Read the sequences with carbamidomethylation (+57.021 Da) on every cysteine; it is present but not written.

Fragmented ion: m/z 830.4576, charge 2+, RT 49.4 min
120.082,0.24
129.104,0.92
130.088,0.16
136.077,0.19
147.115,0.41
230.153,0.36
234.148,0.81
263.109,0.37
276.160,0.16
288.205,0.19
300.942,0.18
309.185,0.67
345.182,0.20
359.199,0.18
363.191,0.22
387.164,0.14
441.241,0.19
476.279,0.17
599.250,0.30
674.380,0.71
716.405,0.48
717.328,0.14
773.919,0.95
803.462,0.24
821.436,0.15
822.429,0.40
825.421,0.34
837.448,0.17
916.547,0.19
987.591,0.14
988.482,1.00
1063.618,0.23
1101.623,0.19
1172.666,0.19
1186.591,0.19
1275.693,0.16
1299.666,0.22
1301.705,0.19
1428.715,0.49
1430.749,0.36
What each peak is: 129.104: y1-H2O, 130.088: y1-NH3, 147.115: y1, 230.153: b2, 276.160: y2, 359.199: b3, 803.462: y7, 916.547: y8, 987.591: y9, 1101.623: y10, 1172.666: y11, 1301.705: y12, 1430.749: y13
Call: TKEEANALAETLLEK (confidence 99%)
Modifications: none; Precursor error: +16.8 ppm; Cleavages seen: 9 of 14; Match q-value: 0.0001; Protein match: Amino acid ABC transporter ATP-binding protein (RAK27_00095, A0AAW9JR61); Location: 109-123; Protein's organism: Carnobacterium maltaromaticum; Neutral mass: 1658.901 Da; Order not shown by the fragments: T1-K2, A9-L13
Apparently also in the isolation window: DDRPDLLYPTLESK (2+), giving 234.148: y2, 363.191: y3, 387.164: b3, 476.279: y4, 599.250: b5, 674.380: y6, 825.421: b7, 837.448: y7, 988.482: b8, 1063.618: y9, 1186.591: b10, 1275.693: y11, 1299.666: b11, 1428.715: b12

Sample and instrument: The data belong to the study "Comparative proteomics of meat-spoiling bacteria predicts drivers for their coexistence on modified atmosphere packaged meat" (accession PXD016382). Five meat-spoiling bacteria (Brochothrix thermosphacta and four lactic acid bacteria of the genera Carnobacterium and Leuconostoc) were grown in a meat simulation medium under constant aeration with air, 100% N2, 30% CO2/70% O2 or 30% CO2/70% N2. The study asks how oxygen and carbon dioxide reshape each species' proteome, using label-free quantitative proteomics of exponential-phase cells from triplicate cultures. Sample details: material: bacterial cells; medium: meat simulation medium; time: exponential growth phase. Protein cleavage by trypsin. Fragment spectra were generated by HCD and measured on Q Exactive HF-X.